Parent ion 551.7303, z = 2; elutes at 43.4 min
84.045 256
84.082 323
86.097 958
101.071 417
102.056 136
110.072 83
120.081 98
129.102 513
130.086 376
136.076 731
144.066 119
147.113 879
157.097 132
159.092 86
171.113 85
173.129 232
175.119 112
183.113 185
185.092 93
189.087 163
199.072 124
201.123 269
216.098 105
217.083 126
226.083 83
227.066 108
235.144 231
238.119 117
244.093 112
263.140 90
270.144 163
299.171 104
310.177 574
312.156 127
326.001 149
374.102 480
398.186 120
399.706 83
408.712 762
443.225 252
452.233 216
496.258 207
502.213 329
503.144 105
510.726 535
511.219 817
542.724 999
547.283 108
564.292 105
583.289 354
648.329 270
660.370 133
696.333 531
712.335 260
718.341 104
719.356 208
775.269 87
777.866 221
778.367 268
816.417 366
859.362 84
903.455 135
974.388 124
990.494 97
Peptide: QDM(ox)ESWYK (prob. 0.99)
Formula: C48H67N11O17S
Calculated monoisotopic mass: 1101.4437 Da
Matched intensity: 44%
Bond coverage: 7 of 7
Precursor neutral mass: 1101.446 Da
Peaks accounted for:
84.045 256 immonium E-H2O
84.082 323 immonium K-NH3
86.097 958 unknown
101.071 417 a1
102.056 136 immonium E
110.072 83 unknown
120.081 98 unknown
129.102 513 y1-H2O
130.086 376 y1-NH3
136.076 731 immonium Y
144.066 119 unknown
147.113 879 y1
157.097 132 unknown
159.092 86 immonium W
171.113 85 unknown
173.129 232 unknown
175.119 112 unknown
183.113 185 unknown
185.092 93 unknown
189.087 163 unknown
199.072 124 unknown
201.123 269 unknown
216.098 105 a2
217.083 126 unknown
226.083 83 b2-H2O
227.066 108 b2-NH3
235.144 231 unknown
238.119 117 unknown
244.093 112 b2
263.140 90 unknown
270.144 163 unknown
299.171 104 unknown
310.177 574 y2
312.156 127 unknown
326.001 149 unknown
374.102 480 b3-NH3
398.186 120 unknown
399.706 83 unknown
408.712 762 unknown
443.225 252 unknown
452.233 216 unknown
496.258 207 y3
502.213 329 unknown
503.144 105 b4-NH3
510.726 535 unknown
511.219 817 unknown
542.724 999 precursor-H2O²⁺
547.283 108 unknown
564.292 105 unknown
583.289 354 y4
648.329 270 unknown
660.370 133 unknown
696.333 531 unknown
712.335 260 y5
718.341 104 unknown
719.356 208 unknown
775.269 87 b6-H2O
777.866 221 unknown
778.367 268 unknown
816.417 366 unknown
859.362 84 y6
903.455 135 unknown
974.388 124 y7
990.494 97 unknown

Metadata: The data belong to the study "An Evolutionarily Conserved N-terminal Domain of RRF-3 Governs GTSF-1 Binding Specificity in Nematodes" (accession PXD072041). Species listed for the study: Caenorhabditis briggsae and Pristionchus pacificus. Gravid adult lysate immunoprecipitation; short SDS-PAGE run, in-gel trypsin digestion, StageTip desalting; nano-LC C18 94 min gradient on Q Exactive Plus, top 10 data-dependent acquisition, label-free quantification with MaxQuant. Digest: trypsin. Acquisition details: instrument Q Exactive Plus, fragmentation HCD.